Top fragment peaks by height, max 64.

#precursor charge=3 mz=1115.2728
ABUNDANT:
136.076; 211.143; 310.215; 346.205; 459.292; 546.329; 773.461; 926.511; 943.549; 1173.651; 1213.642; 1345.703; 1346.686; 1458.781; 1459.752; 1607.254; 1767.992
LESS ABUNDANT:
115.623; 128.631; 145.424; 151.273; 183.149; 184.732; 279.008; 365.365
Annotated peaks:
* 346.21 = y3 +AQK
* 459.29 = y4 +L
* 546.33 = y5 +S
* 773.46 = y7 +VQ
* 943.55 = y8 +K(+42.01)
* 1173.65 = y10 +ET
* 1345.70 = y12 +GD
* 1458.78 = y13 +L
* 1767.99 = y16 +PIV
* 1213.64 = b12
* 926.51 = y17-NH3 2+
* 183.15 = internal PI-CO
* 211.14 = internal PI
* 310.22 = internal PIV
* 136.08 = immonium Y
Proposed peptide: VLTAATQLQATDYVTPIVLGDETK(+42.01)VQSLAQK - low, 40%

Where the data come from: Material from Staphylococcus aureus was analysed. The proteins had been digested by trypsin. Recorded on Orbitrap Fusion Lumos.